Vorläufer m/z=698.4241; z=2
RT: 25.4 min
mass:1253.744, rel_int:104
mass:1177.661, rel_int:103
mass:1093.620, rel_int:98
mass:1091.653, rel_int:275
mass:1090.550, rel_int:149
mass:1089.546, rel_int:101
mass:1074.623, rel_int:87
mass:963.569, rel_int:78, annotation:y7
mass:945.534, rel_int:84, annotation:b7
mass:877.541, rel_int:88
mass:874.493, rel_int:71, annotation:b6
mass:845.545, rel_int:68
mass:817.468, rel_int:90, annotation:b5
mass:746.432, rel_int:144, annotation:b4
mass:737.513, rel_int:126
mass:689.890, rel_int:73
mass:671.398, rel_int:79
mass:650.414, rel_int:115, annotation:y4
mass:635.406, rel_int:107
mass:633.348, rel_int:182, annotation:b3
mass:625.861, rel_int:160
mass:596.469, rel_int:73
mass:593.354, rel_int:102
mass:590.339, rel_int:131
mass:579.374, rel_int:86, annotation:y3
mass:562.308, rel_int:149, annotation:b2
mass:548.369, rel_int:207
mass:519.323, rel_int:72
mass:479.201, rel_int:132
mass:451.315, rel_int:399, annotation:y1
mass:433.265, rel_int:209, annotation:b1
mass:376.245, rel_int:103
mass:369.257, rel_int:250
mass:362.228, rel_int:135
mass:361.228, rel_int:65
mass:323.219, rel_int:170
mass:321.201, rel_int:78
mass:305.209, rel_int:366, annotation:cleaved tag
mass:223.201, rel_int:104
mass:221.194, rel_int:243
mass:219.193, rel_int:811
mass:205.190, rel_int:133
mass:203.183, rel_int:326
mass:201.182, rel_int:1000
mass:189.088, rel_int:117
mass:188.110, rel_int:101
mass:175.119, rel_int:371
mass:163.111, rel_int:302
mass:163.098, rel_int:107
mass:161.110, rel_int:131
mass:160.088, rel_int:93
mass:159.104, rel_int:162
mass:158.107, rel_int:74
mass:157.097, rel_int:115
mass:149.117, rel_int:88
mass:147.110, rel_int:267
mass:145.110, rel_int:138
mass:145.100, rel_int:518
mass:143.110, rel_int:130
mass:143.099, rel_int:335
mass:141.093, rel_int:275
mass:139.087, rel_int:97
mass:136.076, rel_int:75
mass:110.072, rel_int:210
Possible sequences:
#1 (+304.21)-QEALAGAK(+304.21) (highly likely, 90%)
Mods: an iTRAQ 8-plex tag on the N-terminus and an iTRAQ 8-plex tag on K8 | Calculated monoisotopic mass: 1394.8343 Da | Precursor error: -0.5 ppm | Cleavages seen: 7 of 7 | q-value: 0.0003 | Precursor neutral mass: 1394.834 Da

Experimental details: The biological source of the sample is Penaeus vannamei. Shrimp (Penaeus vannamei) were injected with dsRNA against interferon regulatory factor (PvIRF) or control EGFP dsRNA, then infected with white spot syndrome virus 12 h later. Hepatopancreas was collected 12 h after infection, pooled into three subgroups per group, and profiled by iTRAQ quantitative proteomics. Sample conditions: material: hepatopancreas; treatment: white spot syndrome virus infection; time: 12 h post infection. Peptides were produced with trypsin as the protease. The measurements were made on Q Exactive HF.